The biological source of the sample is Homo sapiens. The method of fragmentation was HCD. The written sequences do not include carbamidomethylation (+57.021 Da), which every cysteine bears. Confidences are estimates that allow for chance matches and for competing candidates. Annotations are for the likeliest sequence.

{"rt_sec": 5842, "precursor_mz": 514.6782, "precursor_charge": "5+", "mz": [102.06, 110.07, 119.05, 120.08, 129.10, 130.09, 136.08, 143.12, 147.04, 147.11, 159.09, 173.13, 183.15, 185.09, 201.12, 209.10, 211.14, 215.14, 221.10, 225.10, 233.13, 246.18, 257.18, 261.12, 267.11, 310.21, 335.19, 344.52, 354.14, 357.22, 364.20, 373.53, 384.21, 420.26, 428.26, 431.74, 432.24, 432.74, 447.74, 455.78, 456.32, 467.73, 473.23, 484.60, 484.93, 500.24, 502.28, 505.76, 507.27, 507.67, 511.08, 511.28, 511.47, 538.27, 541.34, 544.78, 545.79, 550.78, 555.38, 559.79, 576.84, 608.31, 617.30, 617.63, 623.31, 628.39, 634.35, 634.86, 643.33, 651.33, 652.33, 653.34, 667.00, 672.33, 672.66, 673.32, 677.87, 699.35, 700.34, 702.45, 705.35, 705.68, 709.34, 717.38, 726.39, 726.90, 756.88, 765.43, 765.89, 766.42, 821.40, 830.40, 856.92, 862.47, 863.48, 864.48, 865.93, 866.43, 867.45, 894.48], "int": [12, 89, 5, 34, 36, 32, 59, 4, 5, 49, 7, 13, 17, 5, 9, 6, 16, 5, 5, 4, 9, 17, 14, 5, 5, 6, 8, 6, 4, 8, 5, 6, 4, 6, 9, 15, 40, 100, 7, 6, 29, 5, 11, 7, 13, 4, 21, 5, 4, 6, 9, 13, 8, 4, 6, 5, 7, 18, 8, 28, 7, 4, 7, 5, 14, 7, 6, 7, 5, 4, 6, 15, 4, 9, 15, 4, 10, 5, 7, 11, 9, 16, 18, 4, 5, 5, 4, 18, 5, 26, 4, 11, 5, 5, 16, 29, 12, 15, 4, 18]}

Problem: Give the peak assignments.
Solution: 147.11 (y(1)); 246.18 (y(2)); 456.32 (y(4)); 555.38 (y(5)); 702.45 (y(6)); 420.26 (y(7)++); 455.78 (y(8)++); 576.84 (y(10)++); 677.87 (y(12)++); 726.39 (y(13)++); 484.60 (y(13)+++); 201.12 (b(2)); 357.22 (b(3)); 428.26 (b(4)); 541.34 (b(5)); 765.43 (b(7)); 894.48 (b(8)); 447.74 (b(8)++); 344.52 (b(9)+++); 559.79 (b(10)++); 373.53 (b(10)+++); 608.31 (b(11)++); 709.34 (b(13)++); 473.23 (b(13)+++); 765.89 (b(14)++); 830.40 (b(15)++); 865.93 (b(16)++); 623.31 (b(17)+++); 672.33 (b(18)+++); 705.35 (b(19)+++); 129.10 (y(1)-H2O); 130.09 (y(1)-NH3); 507.27 (b(9)-H2O++); 550.78 (b(10)-H2O++); 700.34 (b(13)-H2O++); 756.88 (b(14)-H2O++); 821.40 (b(15)-H2O++); 856.92 (b(16)-H2O++); 173.13 (a(2)); 511.08 (prec-H2O^5); 511.28 (prec-NH3^5); 183.15 (internal PL-CO); 185.09 (internal SP); 209.10 (internal AH); 211.14 (internal PL); 225.10 (internal SH); 267.11 (internal HE); 310.21 (internal VPL); 354.14 (internal SHE); 102.06 (E immonium); 110.07 (H immonium); 120.08 (F immonium); 511.47 (prec-NH3^5 iso1); 672.66 (b(18)+++ iso1); 705.68 (b(19)+++ iso1); 866.43 (b(16)++ iso1)

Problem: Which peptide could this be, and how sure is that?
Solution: SLRAISHEHSPSDLEAHFVPLVK (99%)

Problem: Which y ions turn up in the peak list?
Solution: y1, y2, y4, y5, y6, y7, y8, y10, y12 and y13.